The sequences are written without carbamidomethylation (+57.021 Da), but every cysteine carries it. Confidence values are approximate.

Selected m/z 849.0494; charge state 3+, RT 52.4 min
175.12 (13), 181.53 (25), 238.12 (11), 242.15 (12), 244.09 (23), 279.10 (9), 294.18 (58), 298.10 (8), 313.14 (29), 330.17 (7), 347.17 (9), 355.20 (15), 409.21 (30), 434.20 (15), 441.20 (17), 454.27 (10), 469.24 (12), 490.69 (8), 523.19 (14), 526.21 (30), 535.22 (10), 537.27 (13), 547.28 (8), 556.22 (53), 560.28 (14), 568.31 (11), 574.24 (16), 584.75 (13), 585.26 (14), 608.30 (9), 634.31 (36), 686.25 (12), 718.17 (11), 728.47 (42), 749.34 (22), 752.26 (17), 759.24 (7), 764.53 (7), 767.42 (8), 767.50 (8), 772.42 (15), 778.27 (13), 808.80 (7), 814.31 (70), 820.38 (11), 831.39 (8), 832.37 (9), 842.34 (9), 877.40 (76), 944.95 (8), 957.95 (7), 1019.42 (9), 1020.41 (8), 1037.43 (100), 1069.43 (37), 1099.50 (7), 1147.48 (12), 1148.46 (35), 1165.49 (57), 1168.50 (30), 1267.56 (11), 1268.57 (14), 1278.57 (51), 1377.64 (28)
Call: VM(ox)EM(ox)YQPSAVVLQCGADSLSGDR
Match probability: 99%
Elemental formula: C104H169N29O39S3; Monoisotopic mass: 2544.1295 Da; Mass error: -1.2 ppm; Share of listed intensity explained: 57%; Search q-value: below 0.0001; Taxon: Homo sapiens
Fragment ions:
y10	1037.43
y9	877.40
b6	814.31
y11	1165.49
y12	1278.57
b9	1069.43
y6	634.31
y11-NH3	1148.46
b10	1168.50
y13	1377.64
int. GAD	244.09
y7	749.34
y11-H2O++	574.24
int. PSAV	355.20
y4	434.20
b4	523.19
b11 isotope	1268.57
y1	175.12
y11-H2O	1147.48
b5	686.25
int. LQ	242.15
b11	1267.56
y8	820.38
int. PSAVV	454.27
y10-H2O	1019.42
y3	347.17
y10-NH3	1020.41
y5	547.28

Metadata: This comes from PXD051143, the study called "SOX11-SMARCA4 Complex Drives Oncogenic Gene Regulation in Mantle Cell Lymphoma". Organism(s): Homo sapiens. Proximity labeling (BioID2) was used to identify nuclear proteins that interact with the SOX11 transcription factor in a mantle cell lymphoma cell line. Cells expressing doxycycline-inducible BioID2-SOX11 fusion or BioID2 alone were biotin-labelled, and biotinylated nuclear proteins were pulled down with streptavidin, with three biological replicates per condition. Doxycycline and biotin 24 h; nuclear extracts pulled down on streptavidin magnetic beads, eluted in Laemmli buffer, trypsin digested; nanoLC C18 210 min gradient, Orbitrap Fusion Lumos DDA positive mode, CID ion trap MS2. Cleaved with trypsin. Recorded with HCD fragmentation (instrument: Orbitrap Fusion Lumos).